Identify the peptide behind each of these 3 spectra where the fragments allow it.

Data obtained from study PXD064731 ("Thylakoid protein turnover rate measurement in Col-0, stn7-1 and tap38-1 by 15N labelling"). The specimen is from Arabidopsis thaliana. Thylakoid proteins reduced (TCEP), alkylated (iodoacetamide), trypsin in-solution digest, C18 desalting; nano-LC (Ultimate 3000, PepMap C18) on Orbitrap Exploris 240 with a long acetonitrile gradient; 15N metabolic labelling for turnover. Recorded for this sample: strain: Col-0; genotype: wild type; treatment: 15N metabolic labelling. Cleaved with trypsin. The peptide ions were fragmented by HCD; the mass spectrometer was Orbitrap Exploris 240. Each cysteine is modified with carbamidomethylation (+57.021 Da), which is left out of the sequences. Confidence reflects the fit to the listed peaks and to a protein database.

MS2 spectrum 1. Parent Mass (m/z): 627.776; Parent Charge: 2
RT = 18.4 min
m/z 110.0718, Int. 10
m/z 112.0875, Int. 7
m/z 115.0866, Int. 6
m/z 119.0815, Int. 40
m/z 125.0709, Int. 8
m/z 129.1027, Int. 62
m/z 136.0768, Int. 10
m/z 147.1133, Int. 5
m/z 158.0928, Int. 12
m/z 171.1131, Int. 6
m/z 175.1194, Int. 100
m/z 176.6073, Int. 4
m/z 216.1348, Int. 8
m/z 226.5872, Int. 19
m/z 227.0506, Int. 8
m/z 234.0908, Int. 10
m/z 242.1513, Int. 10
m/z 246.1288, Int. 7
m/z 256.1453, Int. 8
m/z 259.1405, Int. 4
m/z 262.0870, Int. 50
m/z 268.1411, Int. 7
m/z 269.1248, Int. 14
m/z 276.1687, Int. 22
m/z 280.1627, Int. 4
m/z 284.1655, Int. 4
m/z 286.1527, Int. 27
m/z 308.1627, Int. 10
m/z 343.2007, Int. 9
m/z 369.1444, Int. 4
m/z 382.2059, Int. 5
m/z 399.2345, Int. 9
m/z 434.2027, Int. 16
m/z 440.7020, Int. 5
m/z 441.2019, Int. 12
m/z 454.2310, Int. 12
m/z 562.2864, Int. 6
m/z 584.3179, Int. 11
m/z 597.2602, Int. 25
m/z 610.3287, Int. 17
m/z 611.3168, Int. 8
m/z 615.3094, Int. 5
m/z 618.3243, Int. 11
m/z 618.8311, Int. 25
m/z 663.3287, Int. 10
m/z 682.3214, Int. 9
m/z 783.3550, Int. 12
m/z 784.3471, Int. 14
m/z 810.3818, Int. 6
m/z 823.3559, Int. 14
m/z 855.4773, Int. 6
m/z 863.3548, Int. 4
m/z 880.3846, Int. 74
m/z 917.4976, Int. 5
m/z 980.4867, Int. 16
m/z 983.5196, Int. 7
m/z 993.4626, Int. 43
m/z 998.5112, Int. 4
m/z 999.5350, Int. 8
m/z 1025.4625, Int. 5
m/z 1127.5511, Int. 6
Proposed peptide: TCIGCTQCVR
Match confidence: 0.99
Other candidates: none
Share of listed intensity explained: 37%
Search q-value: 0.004
Termini: one end was not made by the enzyme
Labelled peaks:
m/z 110.0718, Int. 10 (n/a)
m/z 112.0875, Int. 7 (imm(R-NH3))
m/z 115.0866, Int. 6 (n/a)
m/z 119.0815, Int. 40 (n/a)
m/z 125.0709, Int. 8 (n/a)
m/z 129.1027, Int. 62 (n/a)
m/z 136.0768, Int. 10 (n/a)
m/z 147.1133, Int. 5 (n/a)
m/z 158.0928, Int. 12 (y1-NH3)
m/z 171.1131, Int. 6 (n/a)
m/z 175.1194, Int. 100 (y1)
m/z 176.6073, Int. 4 (n/a)
m/z 216.1348, Int. 8 (n/a)
m/z 226.5872, Int. 19 (n/a)
m/z 227.0506, Int. 8 (n/a)
m/z 234.0908, Int. 10 (a2)
m/z 242.1513, Int. 10 (n/a)
m/z 246.1288, Int. 7 (n/a)
m/z 256.1453, Int. 8 (n/a)
m/z 259.1405, Int. 4 (n/a)
m/z 262.0870, Int. 50 (b2)
m/z 268.1411, Int. 7 (n/a)
m/z 269.1248, Int. 14 (n/a)
m/z 276.1687, Int. 22 (n/a)
m/z 280.1627, Int. 4 (n/a)
m/z 284.1655, Int. 4 (n/a)
m/z 286.1527, Int. 27 (n/a)
m/z 308.1627, Int. 10 (n/a)
m/z 343.2007, Int. 9 (n/a)
m/z 369.1444, Int. 4 (n/a)
m/z 382.2059, Int. 5 (n/a)
m/z 399.2345, Int. 9 (n/a)
m/z 434.2027, Int. 16 (n/a)
m/z 440.7020, Int. 5 (y7(2+))
m/z 441.2019, Int. 12 (n/a)
m/z 454.2310, Int. 12 (n/a)
m/z 562.2864, Int. 6 (y4)
m/z 584.3179, Int. 11 (n/a)
m/z 597.2602, Int. 25 (n/a)
m/z 610.3287, Int. 17 (n/a)
m/z 611.3168, Int. 8 (n/a)
m/z 615.3094, Int. 5 (n/a)
m/z 618.3243, Int. 11 (n/a)
m/z 618.8311, Int. 25 (n/a)
m/z 663.3287, Int. 10 (y5)
m/z 682.3214, Int. 9 (n/a)
m/z 783.3550, Int. 12 (n/a)
m/z 784.3471, Int. 14 (n/a)
m/z 810.3818, Int. 6 (n/a)
m/z 823.3559, Int. 14 (y6)
m/z 855.4773, Int. 6 (n/a)
m/z 863.3548, Int. 4 (y7-NH3)
m/z 880.3846, Int. 74 (y7)
m/z 917.4976, Int. 5 (n/a)
m/z 980.4867, Int. 16 (n/a)
m/z 983.5196, Int. 7 (n/a)
m/z 993.4626, Int. 43 (y8)
m/z 998.5112, Int. 4 (n/a)
m/z 999.5350, Int. 8 (n/a)
m/z 1025.4625, Int. 5 (n/a)
m/z 1127.5511, Int. 6 (n/a)

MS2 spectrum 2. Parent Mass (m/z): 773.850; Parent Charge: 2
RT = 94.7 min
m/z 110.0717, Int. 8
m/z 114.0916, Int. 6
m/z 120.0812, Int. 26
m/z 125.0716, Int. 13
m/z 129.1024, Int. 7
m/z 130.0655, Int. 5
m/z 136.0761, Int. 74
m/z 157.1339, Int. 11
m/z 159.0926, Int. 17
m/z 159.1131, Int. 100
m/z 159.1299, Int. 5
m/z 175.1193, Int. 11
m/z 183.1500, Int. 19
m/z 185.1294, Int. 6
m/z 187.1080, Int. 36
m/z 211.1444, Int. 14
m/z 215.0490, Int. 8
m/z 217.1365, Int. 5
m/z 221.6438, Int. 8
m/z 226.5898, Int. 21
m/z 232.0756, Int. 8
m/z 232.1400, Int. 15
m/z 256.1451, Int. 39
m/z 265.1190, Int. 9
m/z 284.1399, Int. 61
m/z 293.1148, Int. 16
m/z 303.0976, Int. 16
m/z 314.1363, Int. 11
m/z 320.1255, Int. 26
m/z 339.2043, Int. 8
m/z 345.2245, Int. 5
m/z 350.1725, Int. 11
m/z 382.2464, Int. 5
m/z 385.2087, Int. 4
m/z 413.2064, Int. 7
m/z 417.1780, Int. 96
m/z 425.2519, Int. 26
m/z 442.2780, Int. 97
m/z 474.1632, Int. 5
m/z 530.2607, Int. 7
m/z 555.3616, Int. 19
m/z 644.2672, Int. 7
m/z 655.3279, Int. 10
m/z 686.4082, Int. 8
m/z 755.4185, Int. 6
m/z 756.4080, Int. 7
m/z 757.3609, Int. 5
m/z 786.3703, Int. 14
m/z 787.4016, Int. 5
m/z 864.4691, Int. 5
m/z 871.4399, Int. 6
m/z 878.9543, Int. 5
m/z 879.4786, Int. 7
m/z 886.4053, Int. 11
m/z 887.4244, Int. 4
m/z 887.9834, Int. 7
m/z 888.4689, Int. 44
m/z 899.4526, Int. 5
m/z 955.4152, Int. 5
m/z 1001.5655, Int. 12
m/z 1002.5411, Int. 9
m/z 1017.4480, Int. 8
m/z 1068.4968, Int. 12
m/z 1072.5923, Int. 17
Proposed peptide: ACPTDVLEMIPWD
Match confidence: 0.99
Other candidates: none
Share of listed intensity explained: 17%
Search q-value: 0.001
Termini: one end was not made by the enzyme
Labelled peaks:
m/z 110.0717, Int. 8 (n/a)
m/z 114.0916, Int. 6 (n/a)
m/z 120.0812, Int. 26 (n/a)
m/z 125.0716, Int. 13 (n/a)
m/z 129.1024, Int. 7 (n/a)
m/z 130.0655, Int. 5 (n/a)
m/z 136.0761, Int. 74 (n/a)
m/z 157.1339, Int. 11 (n/a)
m/z 159.0926, Int. 17 (imm(W))
m/z 159.1131, Int. 100 (n/a)
m/z 159.1299, Int. 5 (n/a)
m/z 175.1193, Int. 11 (n/a)
m/z 183.1500, Int. 19 (n/a)
m/z 185.1294, Int. 6 (n/a)
m/z 187.1080, Int. 36 (n/a)
m/z 211.1444, Int. 14 (n/a)
m/z 215.0490, Int. 8 (n/a)
m/z 217.1365, Int. 5 (n/a)
m/z 221.6438, Int. 8 (n/a)
m/z 226.5898, Int. 21 (n/a)
m/z 232.0756, Int. 8 (b2)
m/z 232.1400, Int. 15 (n/a)
m/z 256.1451, Int. 39 (n/a)
m/z 265.1190, Int. 9 (n/a)
m/z 284.1399, Int. 61 (n/a)
m/z 293.1148, Int. 16 (n/a)
m/z 303.0976, Int. 16 (n/a)
m/z 314.1363, Int. 11 (n/a)
m/z 320.1255, Int. 26 (y2)
m/z 339.2043, Int. 8 (n/a)
m/z 345.2245, Int. 5 (n/a)
m/z 350.1725, Int. 11 (n/a)
m/z 382.2464, Int. 5 (n/a)
m/z 385.2087, Int. 4 (n/a)
m/z 413.2064, Int. 7 (n/a)
m/z 417.1780, Int. 96 (y3)
m/z 425.2519, Int. 26 (n/a)
m/z 442.2780, Int. 97 (n/a)
m/z 474.1632, Int. 5 (n/a)
m/z 530.2607, Int. 7 (y4)
m/z 555.3616, Int. 19 (n/a)
m/z 644.2672, Int. 7 (b6)
m/z 655.3279, Int. 10 (n/a)
m/z 686.4082, Int. 8 (n/a)
m/z 755.4185, Int. 6 (n/a)
m/z 756.4080, Int. 7 (n/a)
m/z 757.3609, Int. 5 (b7)
m/z 786.3703, Int. 14 (n/a)
m/z 787.4016, Int. 5 (n/a)
m/z 864.4691, Int. 5 (n/a)
m/z 871.4399, Int. 6 (n/a)
m/z 878.9543, Int. 5 (n/a)
m/z 879.4786, Int. 7 (n/a)
m/z 886.4053, Int. 11 (b8)
m/z 887.4244, Int. 4 (n/a)
m/z 887.9834, Int. 7 (n/a)
m/z 888.4689, Int. 44 (n/a)
m/z 899.4526, Int. 5 (n/a)
m/z 955.4152, Int. 5 (n/a)
m/z 1001.5655, Int. 12 (n/a)
m/z 1002.5411, Int. 9 (n/a)
m/z 1017.4480, Int. 8 (b9)
m/z 1068.4968, Int. 12 (n/a)
m/z 1072.5923, Int. 17 (n/a)

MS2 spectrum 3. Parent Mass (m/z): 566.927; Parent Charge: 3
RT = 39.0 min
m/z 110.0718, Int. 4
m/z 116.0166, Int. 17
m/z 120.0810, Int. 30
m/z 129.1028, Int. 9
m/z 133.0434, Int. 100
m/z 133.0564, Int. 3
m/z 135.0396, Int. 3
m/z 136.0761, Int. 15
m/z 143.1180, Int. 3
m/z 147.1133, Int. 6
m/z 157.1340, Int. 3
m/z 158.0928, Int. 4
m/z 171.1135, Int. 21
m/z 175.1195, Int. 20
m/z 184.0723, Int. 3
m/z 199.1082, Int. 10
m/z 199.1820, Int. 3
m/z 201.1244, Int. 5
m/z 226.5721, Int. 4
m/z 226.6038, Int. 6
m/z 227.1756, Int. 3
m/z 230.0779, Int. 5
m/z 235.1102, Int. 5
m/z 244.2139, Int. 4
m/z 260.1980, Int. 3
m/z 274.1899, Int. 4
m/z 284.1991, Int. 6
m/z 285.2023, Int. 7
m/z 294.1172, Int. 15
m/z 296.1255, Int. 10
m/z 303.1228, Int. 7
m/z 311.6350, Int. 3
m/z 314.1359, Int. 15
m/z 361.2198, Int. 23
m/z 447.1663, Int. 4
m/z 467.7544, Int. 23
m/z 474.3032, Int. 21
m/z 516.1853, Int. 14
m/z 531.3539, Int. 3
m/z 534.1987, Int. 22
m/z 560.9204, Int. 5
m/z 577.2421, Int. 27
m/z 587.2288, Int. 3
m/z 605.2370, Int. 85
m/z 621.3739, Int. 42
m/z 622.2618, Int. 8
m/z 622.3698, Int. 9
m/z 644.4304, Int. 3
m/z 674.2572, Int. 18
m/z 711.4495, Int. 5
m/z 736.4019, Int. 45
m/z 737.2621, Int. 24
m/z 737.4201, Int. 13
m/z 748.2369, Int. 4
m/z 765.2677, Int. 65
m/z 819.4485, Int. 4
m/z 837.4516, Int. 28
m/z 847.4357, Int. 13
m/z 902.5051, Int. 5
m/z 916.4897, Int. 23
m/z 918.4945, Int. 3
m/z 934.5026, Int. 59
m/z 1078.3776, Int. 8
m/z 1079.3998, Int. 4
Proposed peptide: unassigned